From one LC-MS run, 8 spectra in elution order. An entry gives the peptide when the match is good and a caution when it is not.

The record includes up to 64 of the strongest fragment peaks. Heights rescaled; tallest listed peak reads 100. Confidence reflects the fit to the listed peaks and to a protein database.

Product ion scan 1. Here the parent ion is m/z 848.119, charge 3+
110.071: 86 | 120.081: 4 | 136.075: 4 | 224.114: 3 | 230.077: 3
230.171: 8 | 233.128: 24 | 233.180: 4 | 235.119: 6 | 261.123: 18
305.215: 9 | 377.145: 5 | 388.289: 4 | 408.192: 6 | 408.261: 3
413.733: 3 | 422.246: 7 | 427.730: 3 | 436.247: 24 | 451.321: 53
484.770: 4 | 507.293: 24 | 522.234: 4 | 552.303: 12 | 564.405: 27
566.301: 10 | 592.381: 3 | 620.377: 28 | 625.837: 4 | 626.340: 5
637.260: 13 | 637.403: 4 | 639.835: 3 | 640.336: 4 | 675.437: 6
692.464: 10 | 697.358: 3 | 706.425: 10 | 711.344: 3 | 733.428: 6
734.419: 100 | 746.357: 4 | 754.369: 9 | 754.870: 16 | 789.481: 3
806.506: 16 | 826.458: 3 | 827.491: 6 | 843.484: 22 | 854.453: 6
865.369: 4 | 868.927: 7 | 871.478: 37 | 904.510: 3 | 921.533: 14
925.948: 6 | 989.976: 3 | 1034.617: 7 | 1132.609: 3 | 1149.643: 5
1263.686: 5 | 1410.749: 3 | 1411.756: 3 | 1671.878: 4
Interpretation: (+304.21)-MALNHPYFNDLDNQIK(+304.21) with an M+1 precursor (prob. 80%) or (+304.21)-MALNHPYFN(+0.98)DLDNQIK(+304.21) (prob. 10%)
From protein: Cyclin-dependent kinase 1 (CDK1, P06493)
Location: 280-295
Species: Homo sapiens
Fragment annotation (first sequence):
110.071: 86 [immonium H] | 120.081: 4 [immonium F] | 136.075: 4 [immonium Y] | 224.114: 3 [?] | 230.077: 3 [internal-ND]
230.171: 8 [?] | 233.128: 24 [internal-PY-CO] | 233.180: 4 [?] | 235.119: 6 [internal-HP] | 261.123: 18 [internal-PY]
305.215: 9 [tag ion] | 377.145: 5 [internal-FND] | 388.289: 4 [?] | 408.192: 6 [internal-PYF] | 408.261: 3 [a1]
413.733: 3 [?] | 422.246: 7 [?] | 427.730: 3 [b5-NH3^2] | 436.247: 24 [?] | 451.321: 53 [y1]
484.770: 4 [b6^2] | 507.293: 24 [b2] | 522.234: 4 [internal-PYFN] | 552.303: 12 [?] | 564.405: 27 [y2]
566.301: 10 [b7^2] | 592.381: 3 [a3] | 620.377: 28 [b3] | 625.837: 4 [?] | 626.340: 5 [?]
637.260: 13 [internal-PYFND] | 637.403: 4 [?] | 639.835: 3 [b8^2] | 640.336: 4 [b8^2 13C] | 675.437: 6 [y3-NH3]
692.464: 10 [y3] | 697.358: 3 [?] | 706.425: 10 [a4] | 711.344: 3 [?] | 733.428: 6 [?]
734.419: 100 [b4] | 746.357: 4 [?] | 754.369: 9 [b10^2] | 754.870: 16 [b10^2 13C] | 789.481: 3 [y4-NH3]
806.506: 16 [y4] | 826.458: 3 [?] | 827.491: 6 [?] | 843.484: 22 [a5] | 854.453: 6 [b5-NH3]
865.369: 4 [?] | 868.927: 7 [?] | 871.478: 37 [b5] | 904.510: 3 [y5-NH3] | 921.533: 14 [y5]
925.948: 6 [?] | 989.976: 3 [?] | 1034.617: 7 [y6] | 1132.609: 3 [y7-NH3] | 1149.643: 5 [y7]
1263.686: 5 [y8] | 1410.749: 3 [y9] | 1411.756: 3 [y9 13C] | 1671.878: 4 [?]

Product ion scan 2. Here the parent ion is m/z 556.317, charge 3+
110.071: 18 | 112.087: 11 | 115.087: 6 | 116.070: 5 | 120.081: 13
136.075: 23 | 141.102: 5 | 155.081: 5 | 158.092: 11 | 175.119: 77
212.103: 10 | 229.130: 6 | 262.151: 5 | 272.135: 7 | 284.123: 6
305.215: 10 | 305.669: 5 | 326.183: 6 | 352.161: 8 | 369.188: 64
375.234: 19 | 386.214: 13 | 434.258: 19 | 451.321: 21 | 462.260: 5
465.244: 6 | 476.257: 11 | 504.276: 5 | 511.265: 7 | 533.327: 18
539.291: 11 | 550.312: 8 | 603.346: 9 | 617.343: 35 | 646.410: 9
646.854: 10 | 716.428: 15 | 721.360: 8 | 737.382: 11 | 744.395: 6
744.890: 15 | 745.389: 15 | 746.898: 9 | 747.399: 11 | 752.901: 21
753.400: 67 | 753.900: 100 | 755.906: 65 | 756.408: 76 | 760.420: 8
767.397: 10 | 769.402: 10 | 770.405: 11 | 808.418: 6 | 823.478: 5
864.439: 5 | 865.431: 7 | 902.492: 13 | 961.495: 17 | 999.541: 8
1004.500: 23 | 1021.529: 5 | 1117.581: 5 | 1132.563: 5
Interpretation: (+304.21)-EVLPGEIVEISR plus a sodium ion in place of a proton (+21.982 Da), site not determined (prob. 90%)
From protein: Amidophosphoribosyltransferase (PPAT, Q06203)
Location: 249-260
Species: Homo sapiens
Fragment annotation:
110.071: 18 [?] | 112.087: 11 [immonium R-NH3] | 115.087: 6 [?] | 116.070: 5 [?] | 120.081: 13 [?]
136.075: 23 [?] | 141.102: 5 [?] | 155.081: 5 [?] | 158.092: 11 [y1-NH3] | 175.119: 77 [y1]
212.103: 10 [?] | 229.130: 6 [?] | 262.151: 5 [y2] | 272.135: 7 [?] | 284.123: 6 [?]
305.215: 10 [tag ion] | 305.669: 5 [?] | 326.183: 6 [?] | 352.161: 8 [?] | 369.188: 64 [?]
375.234: 19 [y3] | 386.214: 13 [?] | 434.258: 19 [b1] | 451.321: 21 [?] | 462.260: 5 [?]
465.244: 6 [?] | 476.257: 11 [?] | 504.276: 5 [y4] | 511.265: 7 [y9^2] | 533.327: 18 [b2]
539.291: 11 [?] | 550.312: 8 [precursor-H2O^3] | 603.346: 9 [y5] | 617.343: 35 [y11^2] | 646.410: 9 [b3]
646.854: 10 [?] | 716.428: 15 [y6] | 721.360: 8 [?] | 737.382: 11 [?] | 744.395: 6 [?]
744.890: 15 [?] | 745.389: 15 [?] | 746.898: 9 [?] | 747.399: 11 [?] | 752.901: 21 [?]
753.400: 67 [?] | 753.900: 100 [?] | 755.906: 65 [?] | 756.408: 76 [?] | 760.420: 8 [?]
767.397: 10 [?] | 769.402: 10 [?] | 770.405: 11 [?] | 808.418: 6 [?] | 823.478: 5 [?]
864.439: 5 [?] | 865.431: 7 [?] | 902.492: 13 [?] | 961.495: 17 [?] | 999.541: 8 [?]
1004.500: 23 [y9-NH3] | 1021.529: 5 [y9] | 1117.581: 5 [y10-NH3] | 1132.563: 5 [?]

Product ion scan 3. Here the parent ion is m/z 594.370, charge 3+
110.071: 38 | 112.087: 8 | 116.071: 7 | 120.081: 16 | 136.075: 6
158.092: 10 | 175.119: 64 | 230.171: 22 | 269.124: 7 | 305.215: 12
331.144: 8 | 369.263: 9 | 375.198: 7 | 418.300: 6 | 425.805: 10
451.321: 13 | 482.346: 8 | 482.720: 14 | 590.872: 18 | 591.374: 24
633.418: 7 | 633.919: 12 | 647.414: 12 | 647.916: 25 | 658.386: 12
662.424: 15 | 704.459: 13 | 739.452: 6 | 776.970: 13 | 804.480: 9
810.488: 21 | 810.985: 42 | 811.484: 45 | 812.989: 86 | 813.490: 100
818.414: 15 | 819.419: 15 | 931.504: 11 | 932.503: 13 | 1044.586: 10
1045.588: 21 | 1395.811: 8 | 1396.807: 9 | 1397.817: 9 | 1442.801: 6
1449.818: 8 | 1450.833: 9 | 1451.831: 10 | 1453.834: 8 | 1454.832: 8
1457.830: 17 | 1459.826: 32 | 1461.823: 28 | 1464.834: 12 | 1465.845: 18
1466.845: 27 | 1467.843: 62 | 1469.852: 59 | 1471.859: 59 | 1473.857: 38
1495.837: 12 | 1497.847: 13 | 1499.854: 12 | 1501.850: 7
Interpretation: (+304.21)-K(+304.21)LLC(+57.02)GLLAER (prob. 90%)
From protein: Macrophage migration inhibitory factor (MIF, P14174)
Location: 78-87
Species: Homo sapiens
Specificity: one end was not made by the enzyme
Stretches of unproven order: A8-E9
Fragment annotation:
110.071: 38 [?] | 112.087: 8 [immonium R-NH3] | 116.071: 7 [?] | 120.081: 16 [?] | 136.075: 6 [?]
158.092: 10 [y1-NH3] | 175.119: 64 [y1] | 230.171: 22 [?] | 269.124: 7 [?] | 305.215: 12 [tag ion]
331.144: 8 [?] | 369.263: 9 [b1^2] | 375.198: 7 [y3] | 418.300: 6 [?] | 425.805: 10 [b2^2]
451.321: 13 [?] | 482.346: 8 [b3^2] | 482.720: 14 [?] | 590.872: 18 [b5^2] | 591.374: 24 [b5^2 13C]
633.418: 7 [?] | 633.919: 12 [?] | 647.414: 12 [b6^2] | 647.916: 25 [?] | 658.386: 12 [y6]
662.424: 15 [?] | 704.459: 13 [?] | 739.452: 6 [?] | 776.970: 13 [?] | 804.480: 9 [?]
810.488: 21 [?] | 810.985: 42 [?] | 811.484: 45 [?] | 812.989: 86 [?] | 813.490: 100 [?]
818.414: 15 [y7] | 819.419: 15 [y7 13C] | 931.504: 11 [y8] | 932.503: 13 [y8 13C] | 1044.586: 10 [y9]
1045.588: 21 [?] | 1395.811: 8 [?] | 1396.807: 9 [?] | 1397.817: 9 [?] | 1442.801: 6 [?]
1449.818: 8 [?] | 1450.833: 9 [?] | 1451.831: 10 [?] | 1453.834: 8 [?] | 1454.832: 8 [?]
1457.830: 17 [?] | 1459.826: 32 [?] | 1461.823: 28 [?] | 1464.834: 12 [?] | 1465.845: 18 [?]
1466.845: 27 [?] | 1467.843: 62 [?] | 1469.852: 59 [?] | 1471.859: 59 [?] | 1473.857: 38 [?]
1495.837: 12 [?] | 1497.847: 13 [?] | 1499.854: 12 [?] | 1501.850: 7 [?]

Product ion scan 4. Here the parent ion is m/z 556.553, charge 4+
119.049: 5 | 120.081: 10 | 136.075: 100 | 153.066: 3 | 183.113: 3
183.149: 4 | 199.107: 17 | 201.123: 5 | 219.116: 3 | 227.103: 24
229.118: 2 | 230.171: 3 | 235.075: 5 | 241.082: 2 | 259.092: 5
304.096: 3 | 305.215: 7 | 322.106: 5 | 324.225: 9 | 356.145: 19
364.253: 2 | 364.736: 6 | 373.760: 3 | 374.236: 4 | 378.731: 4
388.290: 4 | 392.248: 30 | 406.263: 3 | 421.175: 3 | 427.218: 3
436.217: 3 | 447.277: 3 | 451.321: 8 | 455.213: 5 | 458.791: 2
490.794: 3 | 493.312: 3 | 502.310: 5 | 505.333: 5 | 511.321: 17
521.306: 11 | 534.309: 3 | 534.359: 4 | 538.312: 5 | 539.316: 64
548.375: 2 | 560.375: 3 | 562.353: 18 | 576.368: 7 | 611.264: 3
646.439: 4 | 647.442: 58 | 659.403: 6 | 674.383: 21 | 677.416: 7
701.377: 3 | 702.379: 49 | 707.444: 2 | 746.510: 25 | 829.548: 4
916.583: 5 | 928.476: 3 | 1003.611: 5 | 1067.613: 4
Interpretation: (+304.21)-SFYPEEVSSM(+15.99)VLT(-18.01)K(+304.21) (prob. 90%)
From protein: Heat shock cognate 71 kDa protein (HSPA8, P11142)
Location: 113-126
Species: Homo sapiens
Stretches of unproven order: P4-E5, E6-V7
Fragment annotation:
119.049: 5 [?] | 120.081: 10 [immonium F] | 136.075: 100 [immonium Y] | 153.066: 3 [?] | 183.113: 3 [?]
183.149: 4 [?] | 199.107: 17 [internal-PE-CO] | 201.123: 5 [internal-EV-CO] | 219.116: 3 [?] | 227.103: 24 [internal-PE]
229.118: 2 [internal-EV] | 230.171: 3 [?] | 235.075: 5 [internal-SM(+15.99)] | 241.082: 2 [internal-EE-H2O] | 259.092: 5 [internal-EE]
304.096: 3 [internal-SSM(+15.99)-H2O] | 305.215: 7 [tag ion] | 322.106: 5 [internal-SSM(+15.99)] | 324.225: 9 [y3^2] | 356.145: 19 [internal-PEE]
364.253: 2 [a1] | 364.736: 6 [?] | 373.760: 3 [y4^2] | 374.236: 4 [?] | 378.731: 4 [?]
388.290: 4 [?] | 392.248: 30 [b1] | 406.263: 3 [?] | 421.175: 3 [internal-VSSM(+15.99)] | 427.218: 3 [?]
436.217: 3 [?] | 447.277: 3 [y5^2] | 451.321: 8 [y1] | 455.213: 5 [internal-PEEV] | 458.791: 2 [y6-CH4SO^2]
490.794: 3 [y6^2] | 493.312: 3 [?] | 502.310: 5 [y7-CH4SO^2] | 505.333: 5 [?] | 511.321: 17 [a2]
521.306: 11 [b2-H2O] | 534.309: 3 [y7^2] | 534.359: 4 [y2] | 538.312: 5 [?] | 539.316: 64 [b2]
548.375: 2 [?] | 560.375: 3 [?] | 562.353: 18 [?] | 576.368: 7 [?] | 611.264: 3 [?]
646.439: 4 [?] | 647.442: 58 [y3] | 659.403: 6 [?] | 674.383: 21 [a3] | 677.416: 7 [?]
701.377: 3 [?] | 702.379: 49 [b3] | 707.444: 2 [?] | 746.510: 25 [y4] | 829.548: 4 [y5-CH4SO]
916.583: 5 [y6-CH4SO] | 928.476: 3 [b5] | 1003.611: 5 [y7-CH4SO] | 1067.613: 4 [y7]

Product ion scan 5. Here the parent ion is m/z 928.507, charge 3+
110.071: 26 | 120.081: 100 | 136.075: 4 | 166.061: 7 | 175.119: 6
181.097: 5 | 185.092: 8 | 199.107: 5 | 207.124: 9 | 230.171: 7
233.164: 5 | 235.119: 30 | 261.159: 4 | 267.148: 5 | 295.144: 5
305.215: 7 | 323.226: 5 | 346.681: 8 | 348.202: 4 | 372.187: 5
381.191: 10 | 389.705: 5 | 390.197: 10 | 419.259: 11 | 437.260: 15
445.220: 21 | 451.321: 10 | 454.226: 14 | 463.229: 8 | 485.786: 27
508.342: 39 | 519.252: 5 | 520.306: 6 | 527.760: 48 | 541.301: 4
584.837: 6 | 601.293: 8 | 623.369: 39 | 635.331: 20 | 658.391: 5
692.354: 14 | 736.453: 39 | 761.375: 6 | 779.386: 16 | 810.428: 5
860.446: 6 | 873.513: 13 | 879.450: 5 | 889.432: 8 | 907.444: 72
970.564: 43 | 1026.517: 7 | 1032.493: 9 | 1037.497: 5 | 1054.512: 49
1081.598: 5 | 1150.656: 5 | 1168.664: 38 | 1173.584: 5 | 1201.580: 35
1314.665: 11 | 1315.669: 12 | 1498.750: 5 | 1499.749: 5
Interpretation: (+304.21)-NTN(+0.98)GSQFFITTVPTPHLDGK(+304.21) (prob. 90%)
From protein: Peptidyl-prolyl cis-trans isomerase D (PPID, Q08752)
Location: 126-145
Species: Homo sapiens
Stretches of unproven order: T10-V12, P13-T14
Fragment annotation:
110.071: 26 [immonium H] | 120.081: 100 [immonium F] | 136.075: 4 [?] | 166.061: 7 [?] | 175.119: 6 [?]
181.097: 5 [internal-PT-H2O] | 185.092: 8 [?] | 199.107: 5 [internal-PT] | 207.124: 9 [internal-PH-CO] | 230.171: 7 [?]
233.164: 5 [internal-FI-CO] | 235.119: 30 [internal-PH] | 261.159: 4 [internal-FI] | 267.148: 5 [internal-FF-CO] | 295.144: 5 [internal-FF]
305.215: 7 [tag ion] | 323.226: 5 [?] | 346.681: 8 [?] | 348.202: 4 [internal-PHL] | 372.187: 5 [?]
381.191: 10 [?] | 389.705: 5 [?] | 390.197: 10 [?] | 419.259: 11 [b1] | 437.260: 15 [y5^2]
445.220: 21 [?] | 451.321: 10 [y1] | 454.226: 14 [?] | 463.229: 8 [internal-PHLD] | 485.786: 27 [y6^2]
508.342: 39 [y2] | 519.252: 5 [?] | 520.306: 6 [b2] | 527.760: 48 [?] | 541.301: 4 [?]
584.837: 6 [y8^2] | 601.293: 8 [?] | 623.369: 39 [y3] | 635.331: 20 [b3] | 658.391: 5 [?]
692.354: 14 [b4] | 736.453: 39 [y4] | 761.375: 6 [b5-H2O] | 779.386: 16 [b5] | 810.428: 5 [?]
860.446: 6 [?] | 873.513: 13 [y5] | 879.450: 5 [a6] | 889.432: 8 [b6-H2O] | 907.444: 72 [b6]
970.564: 43 [y6] | 1026.517: 7 [a7] | 1032.493: 9 [?] | 1037.497: 5 [?] | 1054.512: 49 [b7]
1081.598: 5 [?] | 1150.656: 5 [y8-H2O] | 1168.664: 38 [y8] | 1173.584: 5 [a8] | 1201.580: 35 [b8]
1314.665: 11 [b9] | 1315.669: 12 [b9 13C] | 1498.750: 5 [b11-H2O] | 1499.749: 5 [b11-H2O 13C]

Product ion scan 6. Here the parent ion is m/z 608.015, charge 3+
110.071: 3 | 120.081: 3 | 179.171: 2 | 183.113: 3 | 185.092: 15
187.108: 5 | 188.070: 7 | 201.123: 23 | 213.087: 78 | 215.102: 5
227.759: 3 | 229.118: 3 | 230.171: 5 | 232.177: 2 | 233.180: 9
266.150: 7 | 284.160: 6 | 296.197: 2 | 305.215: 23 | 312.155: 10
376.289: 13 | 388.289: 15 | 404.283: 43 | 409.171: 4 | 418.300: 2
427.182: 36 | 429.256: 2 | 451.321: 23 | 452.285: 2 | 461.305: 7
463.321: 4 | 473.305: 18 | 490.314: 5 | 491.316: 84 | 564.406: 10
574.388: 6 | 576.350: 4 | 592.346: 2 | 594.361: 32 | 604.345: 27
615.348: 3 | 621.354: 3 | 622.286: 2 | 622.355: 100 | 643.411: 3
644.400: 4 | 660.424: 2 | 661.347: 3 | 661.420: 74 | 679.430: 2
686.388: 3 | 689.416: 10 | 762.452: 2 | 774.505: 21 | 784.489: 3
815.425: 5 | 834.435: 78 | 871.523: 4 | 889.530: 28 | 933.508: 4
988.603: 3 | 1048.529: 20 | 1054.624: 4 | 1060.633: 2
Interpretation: (+304.21)-VSMPDVDLN(-17.03)LK(+304.21) (prob. 75%) or other (prob. 25%)
Fragment annotation:
110.071: 3 [?] | 120.081: 3 [?] | 179.171: 2 [?] | 183.113: 3 [?] | 185.092: 15 [internal-PD-CO]
187.108: 5 [internal-DV-CO] | 188.070: 7 [?] | 201.123: 23 [internal-DL-CO] | 213.087: 78 [internal-PD] | 215.102: 5 [internal-DV]
227.759: 3 [?] | 229.118: 3 [internal-DL] | 230.171: 5 [?] | 232.177: 2 [?] | 233.180: 9 [?]
266.150: 7 [?] | 284.160: 6 [?] | 296.197: 2 [?] | 305.215: 23 [tag ion] | 312.155: 10 [internal-PDV]
376.289: 13 [a1] | 388.289: 15 [?] | 404.283: 43 [b1] | 409.171: 4 [?] | 418.300: 2 [?]
427.182: 36 [internal-PDVD] | 429.256: 2 [?] | 451.321: 23 [y1] | 452.285: 2 [?] | 461.305: 7 [?]
463.321: 4 [a2] | 473.305: 18 [b2-H2O] | 490.314: 5 [?] | 491.316: 84 [b2] | 564.406: 10 [y2]
574.388: 6 [?] | 576.350: 4 [?] | 592.346: 2 [?] | 594.361: 32 [a3] | 604.345: 27 [b3-H2O]
615.348: 3 [?] | 621.354: 3 [?] | 622.286: 2 [?] | 622.355: 100 [b3] | 643.411: 3 [y3-H2O]
644.400: 4 [y3-NH3] | 660.424: 2 [?] | 661.347: 3 [?] | 661.420: 74 [y3] | 679.430: 2 [?]
686.388: 3 [?] | 689.416: 10 [?] | 762.452: 2 [?] | 774.505: 21 [y4] | 784.489: 3 [?]
815.425: 5 [?] | 834.435: 78 [b5] | 871.523: 4 [y5-H2O] | 889.530: 28 [y5] | 933.508: 4 [b6]
988.603: 3 [y6] | 1048.529: 20 [b7] | 1054.624: 4 [?] | 1060.633: 2 [?]

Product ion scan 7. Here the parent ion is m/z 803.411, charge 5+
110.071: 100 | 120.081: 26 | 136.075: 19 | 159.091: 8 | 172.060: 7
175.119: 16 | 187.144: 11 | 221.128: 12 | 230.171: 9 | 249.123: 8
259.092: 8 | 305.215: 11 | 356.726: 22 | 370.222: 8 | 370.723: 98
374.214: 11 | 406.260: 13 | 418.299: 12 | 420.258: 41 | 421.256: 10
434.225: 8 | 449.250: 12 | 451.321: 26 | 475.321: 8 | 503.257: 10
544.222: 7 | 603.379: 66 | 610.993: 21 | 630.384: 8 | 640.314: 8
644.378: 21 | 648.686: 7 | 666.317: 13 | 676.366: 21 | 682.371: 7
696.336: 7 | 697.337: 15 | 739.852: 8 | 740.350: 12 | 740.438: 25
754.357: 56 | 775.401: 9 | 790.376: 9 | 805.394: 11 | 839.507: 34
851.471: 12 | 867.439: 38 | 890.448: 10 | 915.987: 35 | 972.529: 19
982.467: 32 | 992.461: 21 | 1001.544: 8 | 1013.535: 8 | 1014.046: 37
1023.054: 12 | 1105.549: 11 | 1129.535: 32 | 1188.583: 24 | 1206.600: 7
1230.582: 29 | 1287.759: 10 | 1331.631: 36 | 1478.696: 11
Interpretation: (+304.21)-LGQHVPTLHPTSEELTIAGM(+15.99)TFTTFDLGGHEQAR with an M+1 precursor (prob. 99%)
From protein: Small COPII coat GTPase SAR1A (SAR1A, Q9NR31)
Location: 50-83
Species: Homo sapiens
Stretches of unproven order: P6-H9, P10-E13, I17-M20, Q32-A33
Fragment annotation:
110.071: 100 [immonium H] | 120.081: 26 [immonium F] | 136.075: 19 [?] | 159.091: 8 [?] | 172.060: 7 [?]
175.119: 16 [y1] | 187.144: 11 [?] | 221.128: 12 [internal-TF-CO] | 230.171: 9 [?] | 249.123: 8 [internal-TF]
259.092: 8 [internal-EE] | 305.215: 11 [tag ion] | 356.726: 22 [?] | 370.222: 8 [?] | 370.723: 98 [b4^2]
374.214: 11 [y3] | 406.260: 13 [?] | 418.299: 12 [b1] | 420.258: 41 [b5^2] | 421.256: 10 [?]
434.225: 8 [y8^2] | 449.250: 12 [internal-PTLH] | 451.321: 26 [?] | 475.321: 8 [b2] | 503.257: 10 [y4]
544.222: 7 [internal-PTSEE] | 603.379: 66 [b3] | 610.993: 21 [b14^3] | 630.384: 8 [?] | 640.314: 8 [y5]
644.378: 21 [b9^2] | 648.686: 7 [b15^3] | 666.317: 13 [y12^2] | 676.366: 21 [?] | 682.371: 7 [b16^3]
696.336: 7 [?] | 697.337: 15 [y6] | 739.852: 8 [y13^2] | 740.350: 12 [y13^2 13C] | 740.438: 25 [b4]
754.357: 56 [y7] | 775.401: 9 [?] | 790.376: 9 [y14^2] | 805.394: 11 [?] | 839.507: 34 [b5]
851.471: 12 [b13^2] | 867.439: 38 [y8] | 890.448: 10 [?] | 915.987: 35 [b14^2] | 972.529: 19 [b15^2]
982.467: 32 [y9] | 992.461: 21 [?] | 1001.544: 8 [?] | 1013.535: 8 [?] | 1014.046: 37 [b16-H2O^2]
1023.054: 12 [b16^2] | 1105.549: 11 [?] | 1129.535: 32 [y10] | 1188.583: 24 [?] | 1206.600: 7 [?]
1230.582: 29 [y11] | 1287.759: 10 [b9] | 1331.631: 36 [y12] | 1478.696: 11 [y13]

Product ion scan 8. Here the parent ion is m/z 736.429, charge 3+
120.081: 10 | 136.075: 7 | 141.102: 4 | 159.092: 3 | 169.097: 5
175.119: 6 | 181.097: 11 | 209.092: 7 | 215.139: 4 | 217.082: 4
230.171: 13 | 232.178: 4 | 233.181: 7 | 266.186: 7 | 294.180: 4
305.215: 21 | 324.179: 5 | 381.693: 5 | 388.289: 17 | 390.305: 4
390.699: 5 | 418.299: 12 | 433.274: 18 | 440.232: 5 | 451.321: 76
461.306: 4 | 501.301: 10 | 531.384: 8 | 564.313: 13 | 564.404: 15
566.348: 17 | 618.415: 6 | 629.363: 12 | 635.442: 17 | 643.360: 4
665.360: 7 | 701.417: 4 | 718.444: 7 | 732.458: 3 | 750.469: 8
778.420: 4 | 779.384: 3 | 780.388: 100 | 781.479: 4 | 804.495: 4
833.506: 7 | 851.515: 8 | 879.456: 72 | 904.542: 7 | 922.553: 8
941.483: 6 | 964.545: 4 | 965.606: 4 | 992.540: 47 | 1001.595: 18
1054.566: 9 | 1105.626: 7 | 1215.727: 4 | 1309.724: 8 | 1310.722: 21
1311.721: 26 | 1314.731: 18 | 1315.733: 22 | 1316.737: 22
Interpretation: no confident match

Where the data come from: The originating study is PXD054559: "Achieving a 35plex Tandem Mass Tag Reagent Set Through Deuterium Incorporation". Taxonomy: Homo sapiens. Experimental condition: material: cells. Enzyme: trypsin. Dissociation method: HCD.